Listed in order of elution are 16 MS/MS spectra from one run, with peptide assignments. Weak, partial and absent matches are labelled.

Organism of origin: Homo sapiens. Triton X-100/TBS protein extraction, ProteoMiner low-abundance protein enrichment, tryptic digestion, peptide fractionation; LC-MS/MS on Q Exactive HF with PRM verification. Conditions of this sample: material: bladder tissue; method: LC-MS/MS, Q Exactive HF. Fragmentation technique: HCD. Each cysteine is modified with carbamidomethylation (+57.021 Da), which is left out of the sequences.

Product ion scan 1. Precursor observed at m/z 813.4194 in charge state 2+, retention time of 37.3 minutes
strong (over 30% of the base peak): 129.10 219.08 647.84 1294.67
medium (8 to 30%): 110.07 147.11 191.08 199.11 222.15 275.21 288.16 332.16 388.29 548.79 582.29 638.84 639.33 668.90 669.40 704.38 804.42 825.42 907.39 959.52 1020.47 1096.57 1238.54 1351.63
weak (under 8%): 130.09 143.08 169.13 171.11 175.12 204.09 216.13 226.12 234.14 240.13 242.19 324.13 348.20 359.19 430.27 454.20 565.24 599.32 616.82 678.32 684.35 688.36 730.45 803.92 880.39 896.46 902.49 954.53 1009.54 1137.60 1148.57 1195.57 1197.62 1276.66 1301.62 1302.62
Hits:
#1 SMIPTHGGDINDIKK [near certain]
PTMs: none; Intensity explained: 67%; Species: Homo sapiens; Measured neutral mass: 1624.824 Da
Marked peaks:
ion	m/z
imm(H)	110.07
y1-18	129.10
y1-17	130.09
y1	147.11
int PT-28	171.11
a2	191.08
int PT	199.11
b2	219.08
int IK	242.19
y2	275.21
b3	332.16
y3	388.29
y10^2+	548.79
int PTHGGD	565.24
y11^2+	599.32
y12-18^2+	638.84
y12-17^2+	639.33
y12^2+	647.84
y13^2+	704.38
y6	730.45
p-18^2+	804.42
y8	902.49
y9	959.52
y10	1096.57
y11	1197.62
b12	1238.54
y12-18	1276.66
y12	1294.67
b13	1351.63
Looks chimeric with: GSLTEGALAHSGNPVSK, 2+, precursor 812.92. Ions: y2 234.14, b4 359.19, y4 430.27, y7 688.36, y8 825.42, y9 896.46, y10 1009.54, y12 1137.60, b13 1195.57

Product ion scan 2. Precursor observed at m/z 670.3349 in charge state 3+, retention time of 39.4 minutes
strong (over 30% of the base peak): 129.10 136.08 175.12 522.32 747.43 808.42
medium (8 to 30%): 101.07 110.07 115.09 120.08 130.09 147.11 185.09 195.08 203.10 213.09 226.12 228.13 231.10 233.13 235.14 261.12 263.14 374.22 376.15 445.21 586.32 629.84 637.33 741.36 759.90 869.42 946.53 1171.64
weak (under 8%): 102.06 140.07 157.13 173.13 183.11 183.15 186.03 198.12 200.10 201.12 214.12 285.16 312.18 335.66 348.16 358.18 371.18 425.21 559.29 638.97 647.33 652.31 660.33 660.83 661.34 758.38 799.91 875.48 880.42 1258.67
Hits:
#1 Q(+0.98)TYPPYSPQAQPQPIHR [near certain]
PTMs: deamidation on Q1; Intensity explained: 69%; Species: Homo sapiens; Measured neutral mass: 2007.983 Da
Marked peaks:
ion	m/z
imm(Q)	101.07
a1	102.06
imm(H)	110.07
imm(Y)	136.08
y1	175.12
int SP	185.09
int PQ-28	198.12
int QA	200.10
a2	203.10
b2-18	213.09
int PQ	226.12
b2	231.10
int YP-28	233.13
int YP	261.12
y2	312.18
int PYS	348.16
int YPP	358.18
y6^2+	374.22
b3-18	376.15
int PQAQ	425.21
int PPYS	445.21
y4	522.32
y10^2+	586.32
y11^2+	629.84
y6	747.43
y13^2+	759.90
y14-17^2+	799.91
y14^2+	808.42
y7	875.48
y8	946.53
y10	1171.64
y11	1258.67

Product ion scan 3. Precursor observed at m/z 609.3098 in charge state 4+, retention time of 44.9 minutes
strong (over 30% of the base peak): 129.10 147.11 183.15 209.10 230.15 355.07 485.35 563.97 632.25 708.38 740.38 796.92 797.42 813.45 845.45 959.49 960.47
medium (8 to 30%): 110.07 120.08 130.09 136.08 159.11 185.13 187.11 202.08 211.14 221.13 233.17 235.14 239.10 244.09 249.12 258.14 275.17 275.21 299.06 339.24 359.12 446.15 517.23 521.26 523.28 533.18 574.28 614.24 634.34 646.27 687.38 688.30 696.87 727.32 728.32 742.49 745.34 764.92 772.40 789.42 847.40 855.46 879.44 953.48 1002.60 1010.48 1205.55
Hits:
#1 VSSNEDLPISM(+15.99)ENPYKEPLKK [near certain]
PTMs: oxidation on M11; Intensity explained: 62%; Species: Homo sapiens; Measured neutral mass: 2433.210 Da
Marked peaks:
ion	m/z
y1-18	129.10
y1-17	130.09
imm(Y)	136.08
y1	147.11
a2	159.11
int LP-28	183.15
b2	187.11
int SN	202.08
int LP	211.14
int KE-28	230.15
int NE	244.09
int KE	258.14
y2	275.21
int PLK	339.24
int NED	359.12
int SNED	446.15
y4	485.35
b5	517.23
y14^3+	563.97
b6-18	614.24
b6	632.25
int PISM(+15.99)EN	688.30
y11^2+	696.87
y12-64^2+	708.38
b7-18	727.32
b7-17	728.32
y12^2+	740.38
y6	742.49
b7	745.34
y13-64^2+	764.92
y13^2+	796.92
y14-64^2+	813.45
y14^2+	845.45
y8	1002.60

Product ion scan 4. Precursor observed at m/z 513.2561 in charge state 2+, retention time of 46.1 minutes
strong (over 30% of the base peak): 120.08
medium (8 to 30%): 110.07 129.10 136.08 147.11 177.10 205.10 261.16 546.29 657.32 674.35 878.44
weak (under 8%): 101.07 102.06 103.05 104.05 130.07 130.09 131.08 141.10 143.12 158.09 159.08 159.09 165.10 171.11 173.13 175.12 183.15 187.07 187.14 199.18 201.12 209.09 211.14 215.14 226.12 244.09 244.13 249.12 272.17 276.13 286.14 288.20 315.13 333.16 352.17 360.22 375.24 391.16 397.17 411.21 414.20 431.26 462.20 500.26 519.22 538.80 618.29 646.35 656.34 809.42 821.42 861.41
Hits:
#1 FGFQDAVNK [near certain]
PTMs: none; Intensity explained: 69%; Measured neutral mass: 1024.498 Da
Marked peaks:
ion	m/z
imm(Q)	101.07
imm(F)	120.08
y1-18	129.10
y1-17	130.09
int AV-28	143.12
y1	147.11
int DA-28	159.08
int AV	171.11
a2	177.10
int DA	187.07
b2	205.10
int QD	244.09
y2-17	244.13
y2	261.16
int FQ	276.13
int DAV	286.14
int QDA	315.13
int GFQ	333.16
b3	352.17
y3	360.22
int FQD	391.16
y7^2+	411.21
int QDAV	414.20
y4	431.26
int FQDA	462.20
y5	546.29
y6-18	656.34
y6-17	657.32
y6	674.35
y7	821.42
y8-17	861.41
y8	878.44

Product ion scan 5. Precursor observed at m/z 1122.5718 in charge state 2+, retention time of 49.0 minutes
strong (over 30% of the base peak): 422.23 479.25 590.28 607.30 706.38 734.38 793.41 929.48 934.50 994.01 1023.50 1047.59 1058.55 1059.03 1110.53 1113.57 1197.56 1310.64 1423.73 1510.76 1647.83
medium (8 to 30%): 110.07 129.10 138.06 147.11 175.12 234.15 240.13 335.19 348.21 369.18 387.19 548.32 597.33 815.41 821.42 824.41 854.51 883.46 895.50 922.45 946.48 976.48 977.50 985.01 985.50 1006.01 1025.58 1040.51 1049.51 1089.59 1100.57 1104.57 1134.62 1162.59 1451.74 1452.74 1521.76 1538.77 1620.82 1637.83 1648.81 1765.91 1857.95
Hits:
#1 KEEPLHSIISSTESVQGSTSK [near certain]
PTMs: none; Intensity explained: 88%; Species: Homo sapiens; Measured neutral mass: 2243.129 Da
Marked peaks:
ion	m/z
imm(H)	110.07
y1-18	129.10
y1	147.11
y2	234.15
b2-18	240.13
y3	335.19
int PLH	348.21
b3-18	369.18
b3	387.19
y4	422.23
y5	479.25
int PLHSI	548.32
y6-17	590.28
b5	597.33
y6	607.30
y7	706.38
b6	734.38
y8	793.41
y16-18^2+	815.41
b7	821.42
y16^2+	824.41
b16^2+	883.46
y9	922.45
y18^2+	929.48
b8	934.50
b18-18^2+	946.48
y19-18^2+	985.01
y19-17^2+	985.50
y19^2+	994.01
b19^2+	1006.01
y10	1023.50
b20-18^2+	1040.51
b9	1047.59
b20^2+	1049.51
y11	1110.53
p-18^2+	1113.57
b10	1134.62
y12	1197.56
y13	1310.64
y14	1423.73
b13	1451.74
b13 isotope	1452.74
y15	1510.76
b14-17	1521.76
b14	1538.77
b15-17	1620.82
b15	1637.83
y16	1647.83
b16	1765.91
y18	1857.95

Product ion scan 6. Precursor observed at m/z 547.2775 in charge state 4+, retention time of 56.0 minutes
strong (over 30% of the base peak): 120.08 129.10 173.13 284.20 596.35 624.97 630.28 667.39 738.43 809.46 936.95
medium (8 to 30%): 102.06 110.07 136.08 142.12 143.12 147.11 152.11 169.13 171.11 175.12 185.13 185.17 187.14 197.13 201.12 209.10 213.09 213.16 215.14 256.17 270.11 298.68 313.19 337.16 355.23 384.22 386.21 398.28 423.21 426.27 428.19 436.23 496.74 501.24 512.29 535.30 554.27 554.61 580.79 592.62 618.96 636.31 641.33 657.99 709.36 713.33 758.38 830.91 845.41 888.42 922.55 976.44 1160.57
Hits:
#1 LTVPDGWKEPAFSKEDNPR [near certain]
PTMs: none; Intensity explained: 42%; Species: Homo sapiens; Measured neutral mass: 2185.081 Da
Marked peaks:
ion	m/z
imm(E)	102.06
imm(F)	120.08
y1	175.12
a2	187.14
b2-18	197.13
b2	215.14
int PDG	270.11
y3	386.21
y7^2+	423.21
y8^2+	496.74
y4	501.24
y14^3+	554.27
y14^3+ isotope	554.61
y10^2+	580.79
y15^3+	592.62
y16^3+	624.97
y5	630.28
y11-18^2+	636.31
y17^3+	657.99
y12^2+	709.36
int PDGWKE	713.33
y6	758.38
y14^2+	830.91
y7	845.41
y15^2+	888.42
y16^2+	936.95
y10	1160.57
Looks chimeric with: GLLAAAPGLGPR, 2+, precursor 546.83. Ions: b2 171.11, b3 284.20, b4 355.23, b5 426.27, y6 596.35, y7 667.39, y8 738.43, y9 809.46, y10 922.55

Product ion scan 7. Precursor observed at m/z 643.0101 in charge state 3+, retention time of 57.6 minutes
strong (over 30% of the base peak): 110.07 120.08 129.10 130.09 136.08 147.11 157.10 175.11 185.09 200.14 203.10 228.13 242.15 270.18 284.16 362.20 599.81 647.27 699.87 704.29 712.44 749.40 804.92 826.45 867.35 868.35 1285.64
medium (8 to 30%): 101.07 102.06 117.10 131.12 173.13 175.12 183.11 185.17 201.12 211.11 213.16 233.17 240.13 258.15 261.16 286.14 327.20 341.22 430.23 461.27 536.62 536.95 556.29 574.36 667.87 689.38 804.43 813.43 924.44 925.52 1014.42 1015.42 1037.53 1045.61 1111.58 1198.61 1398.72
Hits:
#1 TTVQVLSSGEVHDIVSQK [near certain]
PTMs: none; Intensity explained: 67%; Species: Homo sapiens; Measured neutral mass: 1926.008 Da
Marked peaks:
ion	m/z
imm(Q)	101.07
imm(E)	102.06
imm(H)	110.07
y1-18	129.10
y1-17	130.09
y1	147.11
int TV-28	173.13
a2	175.11
int TV-18	183.11
b2-18	185.09
int VL-28	185.17
int VQ-28	200.14
int TV	201.12
b2	203.10
int VL	213.16
int VQ	228.13
y2-17	258.15
b3-18	284.16
int GEV	286.14
int VQV	327.20
int QVL	341.22
y3	362.20
b4	430.23
y4	461.27
y10^2+	556.29
y5	574.36
y11^2+	599.81
y6	689.38
y13^2+	699.87
y14^2+	749.40
y15-18^2+	804.43
y15-17^2+	804.92
y15^2+	813.43
y7	826.45
y9-17	1037.53
y10	1111.58
y11	1198.61
y12	1285.64
y13	1398.72

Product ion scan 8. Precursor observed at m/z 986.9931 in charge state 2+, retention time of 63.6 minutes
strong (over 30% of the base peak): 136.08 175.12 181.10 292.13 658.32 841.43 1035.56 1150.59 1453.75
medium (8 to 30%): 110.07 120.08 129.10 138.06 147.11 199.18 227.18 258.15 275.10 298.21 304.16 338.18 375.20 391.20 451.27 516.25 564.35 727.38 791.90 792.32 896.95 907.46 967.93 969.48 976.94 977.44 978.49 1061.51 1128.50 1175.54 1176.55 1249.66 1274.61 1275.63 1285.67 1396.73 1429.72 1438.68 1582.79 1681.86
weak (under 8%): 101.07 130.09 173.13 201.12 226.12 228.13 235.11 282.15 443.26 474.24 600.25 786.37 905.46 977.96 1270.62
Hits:
#1 YQVEGFVDKNNDLLYR [near certain]
PTMs: none; Intensity explained: 61%; Species: Homo sapiens; Measured neutral mass: 1971.972 Da
Marked peaks:
ion	m/z
imm(Q)	101.07
imm(F)	120.08
imm(Y)	136.08
y1	175.12
int LL-28	199.18
int LL	227.18
int QV	228.13
b2-17	275.10
b2	292.13
y2	338.18
b3	391.20
y3	451.27
y4	564.35
y12^2+	727.38
y13^2+	791.90
y14^2+	841.43
y15-17^2+	896.95
y15^2+	905.46
y7	907.46
p-17^2+	978.49
y8	1035.56
y9	1150.59
y10	1249.66
y11	1396.73
y12	1453.75
y13	1582.79
y14	1681.86

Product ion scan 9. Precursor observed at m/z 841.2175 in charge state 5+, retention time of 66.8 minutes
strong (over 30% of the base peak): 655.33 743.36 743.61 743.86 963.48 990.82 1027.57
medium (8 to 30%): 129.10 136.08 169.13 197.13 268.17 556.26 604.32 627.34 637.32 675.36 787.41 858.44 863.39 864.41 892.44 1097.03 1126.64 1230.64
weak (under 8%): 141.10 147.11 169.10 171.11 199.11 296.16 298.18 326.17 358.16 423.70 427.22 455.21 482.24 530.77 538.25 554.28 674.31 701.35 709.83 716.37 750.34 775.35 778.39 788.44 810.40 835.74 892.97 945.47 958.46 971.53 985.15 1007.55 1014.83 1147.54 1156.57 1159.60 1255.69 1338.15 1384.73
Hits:
#1 K(+42.01)GSESATYVPVAPPTPAWQPEIKPEPAWHDQDETSSVK [long shot]
#2 (+42.01)-KGSESATYVPVAPPTPAWQPEIKPEPAWHDQDETSSVK [long shot]
The fragments leave the site open.
Measured neutral mass: 4201.051 Da
Marked peaks for the leading candidate:
ion	m/z
y1-18	129.10
imm(Y)	136.08
y1	147.11
y13^2+	750.34
y15^2+	863.39
y23^3+	892.44
y25^3+	958.46
y26^3+	990.82
y19^2+	1097.03
y23^2+	1338.15

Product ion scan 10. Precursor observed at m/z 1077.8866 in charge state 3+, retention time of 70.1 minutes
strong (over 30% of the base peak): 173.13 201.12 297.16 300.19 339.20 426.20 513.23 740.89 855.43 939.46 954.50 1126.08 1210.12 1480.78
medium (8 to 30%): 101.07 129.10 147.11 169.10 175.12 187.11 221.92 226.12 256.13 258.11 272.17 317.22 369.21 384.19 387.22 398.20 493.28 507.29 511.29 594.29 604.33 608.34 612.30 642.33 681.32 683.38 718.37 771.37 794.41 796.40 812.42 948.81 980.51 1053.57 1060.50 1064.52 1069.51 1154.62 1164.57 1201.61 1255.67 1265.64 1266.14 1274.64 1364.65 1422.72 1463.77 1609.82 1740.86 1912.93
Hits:
#1 SLVSPAQEPAPLQTAMEPQTTVVHNATDGIK picked at isotope +1 [very likely]
PTMs: none; Intensity explained: 83%; Species: Homo sapiens; Measured neutral mass: 3230.638 Da (M+1 peak)
Marked peaks:
ion	m/z
imm(Q)	101.07
y1-18	129.10
y1	147.11
int PA	169.10
a2	173.13
int VS	187.11
b2	201.12
int PQ	226.12
int SPA	256.13
int QE	258.11
int PAQ	297.16
b3	300.19
y3	317.22
int PLQ	339.20
b4-18	369.21
int SPAQ	384.19
b4	387.22
int PAQE	426.20
int PAPLQ	507.29
int PLQTA	511.29
int PAQEPA	594.29
y6	604.33
int PAPLQT	608.34
int PLQTAM	642.33
b7	683.38
y7	718.37
y14^2+	740.89
b8-18	794.41
y15-18^2+	796.40
b8	812.42
y8	855.43
y9	954.50
b10	980.51
y10	1053.57
y21^2+	1126.08
y11	1154.62
y23-17^2+	1201.61
y23^2+	1210.12
y12	1255.67
y24-18^2+	1265.64
y24-17^2+	1266.14
y24^2+	1274.64
y27^2+	1422.72
y14	1480.78
y15	1609.82
y16	1740.86
y18	1912.93

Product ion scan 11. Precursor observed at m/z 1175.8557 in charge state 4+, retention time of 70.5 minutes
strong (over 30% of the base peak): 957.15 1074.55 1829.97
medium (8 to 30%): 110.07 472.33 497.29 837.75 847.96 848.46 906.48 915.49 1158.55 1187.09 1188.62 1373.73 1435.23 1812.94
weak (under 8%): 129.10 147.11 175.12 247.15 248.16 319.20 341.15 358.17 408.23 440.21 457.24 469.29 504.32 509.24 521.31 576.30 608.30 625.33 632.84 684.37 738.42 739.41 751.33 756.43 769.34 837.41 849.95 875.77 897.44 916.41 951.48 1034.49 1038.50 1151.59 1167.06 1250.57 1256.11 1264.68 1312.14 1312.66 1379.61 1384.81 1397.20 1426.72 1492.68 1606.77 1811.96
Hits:
#1 (+42.01)-VFNQVAFPLQYTPRKFVIHPESNNLIIIETDHNAYTEATK [very likely]
PTMs: acetylation on the N-terminus; Intensity explained: 21%; Species: Homo sapiens; Measured neutral mass: 4699.394 Da
Marked peaks:
ion	m/z
imm(H)	110.07
y1-18	129.10
y1	147.11
y2	248.16
y3	319.20
y8-18^2+	440.21
int FVIH	497.29
y9-17^2+	509.24
y22^3+	837.41
y22^3+ isotope	837.75
y8	897.44
y9	1034.49
y21^2+	1187.09
y11	1250.57
y12	1379.61
y13	1492.68
y31-18^2+	1812.94

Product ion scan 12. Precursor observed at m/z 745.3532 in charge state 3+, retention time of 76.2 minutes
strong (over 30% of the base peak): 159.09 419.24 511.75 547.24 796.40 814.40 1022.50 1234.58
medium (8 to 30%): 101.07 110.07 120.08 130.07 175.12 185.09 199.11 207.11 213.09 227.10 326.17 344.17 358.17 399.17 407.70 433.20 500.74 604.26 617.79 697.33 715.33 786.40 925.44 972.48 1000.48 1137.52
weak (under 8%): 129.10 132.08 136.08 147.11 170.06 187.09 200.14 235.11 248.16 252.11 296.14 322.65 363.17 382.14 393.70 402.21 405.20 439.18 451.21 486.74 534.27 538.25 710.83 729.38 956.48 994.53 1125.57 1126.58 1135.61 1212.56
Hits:
#1 GTHHNPAVWPDPEVYDPFR [near certain]
PTMs: none; Intensity explained: 87%; Measured neutral mass: 2233.038 Da
Marked peaks:
ion	m/z
imm(H)	110.07
imm(F)	120.08
imm(Y)	136.08
imm(W)	159.09
y1	175.12
int PD-28	185.09
int PE-28	199.11
int PD	213.09
int PE	227.10
int HN	252.11
b3	296.14
b6^2+	322.65
int PEV	326.17
b7^2+	358.17
int WPD	399.17
y3-17	402.21
a4	405.20
b8^2+	407.70
y3	419.24
b4	433.20
int PDPE	439.18
b9^2+	500.74
y8^2+	511.75
y4	534.27
int PDPEV	538.25
b5	547.24
int PEVYD	604.26
y10^2+	617.79
y5	697.33
y11^2+	710.83
b7	715.33
a8	786.40
y6	796.40
b8	814.40
y7	925.44
a9	972.48
b9	1000.48
y8	1022.50
y9	1137.52
b11	1212.56
y10	1234.58

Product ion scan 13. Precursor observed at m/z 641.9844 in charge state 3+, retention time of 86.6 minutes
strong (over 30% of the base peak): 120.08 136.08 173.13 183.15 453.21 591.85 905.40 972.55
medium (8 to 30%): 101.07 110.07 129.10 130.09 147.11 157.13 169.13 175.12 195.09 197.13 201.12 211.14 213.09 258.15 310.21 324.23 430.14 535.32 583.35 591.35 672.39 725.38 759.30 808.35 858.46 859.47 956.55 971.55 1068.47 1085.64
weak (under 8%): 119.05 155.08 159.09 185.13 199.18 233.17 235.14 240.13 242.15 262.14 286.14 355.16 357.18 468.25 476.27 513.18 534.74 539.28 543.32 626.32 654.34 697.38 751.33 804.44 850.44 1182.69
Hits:
#1 SLDGLASVLYPGCDTLDK [very likely]
PTMs: only the fixed ones; Intensity explained: 46%; Species: Homo sapiens; Measured neutral mass: 1922.931 Da
Marked peaks:
ion	m/z
y1-18	129.10
y1-17	130.09
imm(Y)	136.08
y1	147.11
a2	173.13
b2	201.12
int ASV-18	240.13
int GLA	242.15
int ASV	258.15
y2	262.14
int LDG	286.14
b4-18	355.16
int DGLA	357.18
int PGCD	430.14
y8^2+	453.21
b5-18	468.25
y4	476.27
y9^2+	534.74
b6-18	539.28
b7-18	626.32
b8-18	725.38
y6	751.33
y7	808.35
y8	905.40
y9	1068.47
Looks chimeric with: VPILWHFLQK, 2+, precursor 640.88. Ions: b2 197.13, b3 310.21, y4 535.32, y5 672.39, y6 858.46, y7 971.55

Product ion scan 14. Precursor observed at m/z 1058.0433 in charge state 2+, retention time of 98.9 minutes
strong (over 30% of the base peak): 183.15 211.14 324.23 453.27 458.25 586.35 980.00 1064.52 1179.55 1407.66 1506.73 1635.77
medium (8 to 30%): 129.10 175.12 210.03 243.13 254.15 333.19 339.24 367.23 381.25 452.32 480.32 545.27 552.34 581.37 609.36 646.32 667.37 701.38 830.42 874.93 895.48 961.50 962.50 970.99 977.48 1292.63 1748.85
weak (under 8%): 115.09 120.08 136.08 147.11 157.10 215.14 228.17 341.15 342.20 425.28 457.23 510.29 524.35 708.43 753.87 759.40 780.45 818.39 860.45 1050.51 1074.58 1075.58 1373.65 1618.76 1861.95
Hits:
#1 GVPLLEVDLDSFEDKPWR [near certain]
PTMs: none; Intensity explained: 83%; Species: Homo sapiens; Measured neutral mass: 2114.072 Da
Marked peaks:
ion	m/z
imm(F)	120.08
a2	129.10
b2	157.10
y1	175.12
int PL-28	183.15
int PL	211.14
int LE-28	215.14
int LE	243.13
b3	254.15
int PLL	324.23
a4	339.24
int LEV	342.20
b4	367.23
a5	452.32
int PLLE	453.27
int LEVD	457.23
y3	458.25
b5	480.32
int PLLEV	552.34
a6	581.37
y4	586.35
b6	609.36
int PLLEVD	667.37
y5	701.38
b7	708.43
y12^2+	753.87
y13^2+	818.39
y6	830.42
y14^2+	874.93
b17^2+	970.99
y7	977.48
y16^2+	980.00
y8	1064.52
y9	1179.55
y10	1292.63
y11	1407.66
y12	1506.73
y13	1635.77
y14	1748.85
y15	1861.95

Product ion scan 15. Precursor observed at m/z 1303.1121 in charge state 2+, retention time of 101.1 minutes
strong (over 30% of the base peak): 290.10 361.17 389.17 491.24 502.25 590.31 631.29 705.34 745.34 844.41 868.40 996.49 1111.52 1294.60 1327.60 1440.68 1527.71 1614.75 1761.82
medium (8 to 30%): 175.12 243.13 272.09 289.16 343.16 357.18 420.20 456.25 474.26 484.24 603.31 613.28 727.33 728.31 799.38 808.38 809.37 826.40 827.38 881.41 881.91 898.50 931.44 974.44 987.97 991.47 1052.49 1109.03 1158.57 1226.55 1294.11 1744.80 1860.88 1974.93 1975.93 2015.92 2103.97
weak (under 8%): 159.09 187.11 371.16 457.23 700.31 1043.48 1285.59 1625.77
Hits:
#1 SSDVLENVFSSLTDDKYDVAMNR [near certain]
PTMs: none; Intensity explained: 94%; Species: Homo sapiens; Measured neutral mass: 2604.210 Da
Marked peaks:
ion	m/z
y1	175.12
int LE	243.13
b3-18	272.09
y2	289.16
b3	290.10
int ENV	343.16
int LEN	357.18
a4	361.17
b4-18	371.16
b4	389.17
y3	420.20
int VLEN	456.25
int DVLE	457.23
a5	474.26
b5-18	484.24
y4	491.24
b5	502.25
y5	590.31
b6-18	613.28
b6	631.29
y6	705.34
b7-18	727.33
b7-17	728.31
b7	745.34
b8-18	826.40
b8-17	827.38
b8	844.41
y7	868.40
y15^2+	881.41
y15^2+ isotope	881.91
b9-17	974.44
y17^2+	987.97
b9	991.47
y8	996.49
y18-18^2+	1043.48
y18^2+	1052.49
y19^2+	1109.03
y9	1111.52
y20^2+	1158.57
y10	1226.55
p-18^2+	1294.11
p-17^2+	1294.60
y11	1327.60
y12	1440.68
y13	1527.71
y14	1614.75
y15	1761.82
y16	1860.88
y17	1974.93
y17 isotope	1975.93
b18	2015.92
y18	2103.97

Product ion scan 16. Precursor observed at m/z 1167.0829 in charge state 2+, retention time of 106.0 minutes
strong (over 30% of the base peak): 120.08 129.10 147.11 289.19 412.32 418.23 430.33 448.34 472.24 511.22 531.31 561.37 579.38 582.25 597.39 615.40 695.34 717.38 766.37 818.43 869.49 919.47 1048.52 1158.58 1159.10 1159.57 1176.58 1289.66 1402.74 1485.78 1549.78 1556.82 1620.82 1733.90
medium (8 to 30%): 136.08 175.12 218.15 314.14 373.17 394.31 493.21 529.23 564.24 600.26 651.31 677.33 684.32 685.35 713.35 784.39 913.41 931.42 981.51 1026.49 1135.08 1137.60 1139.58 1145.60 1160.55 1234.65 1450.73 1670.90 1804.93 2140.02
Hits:
#1 GTGPSEALAM(+15.99)LLQETTGELEAAK [near certain]
PTMs: oxidation on M10; Intensity explained: 62%; Species: Homo sapiens; Measured neutral mass: 2332.151 Da
Marked peaks:
ion	m/z
y1-18	129.10
y1	147.11
y2	218.15
y3	289.19
int PSE	314.14
y4	418.23
int LQET	472.24
b6-18	511.22
b6	529.23
y5	531.31
b7-18	582.25
b7	600.26
a8	685.35
b8-18	695.34
b8	713.35
y7	717.38
b9-18	766.37
b9	784.39
y8	818.43
b10-18	913.41
y9	919.47
b10	931.42
b11-18	1026.49
y10	1048.52
p-64^2+	1135.08
b12-18	1139.58
y11	1176.58
y12	1289.66
y13	1402.74
y14-64	1485.78
y14	1549.78
y15-64	1556.82
y15	1620.82
y16	1733.90
y17	1804.93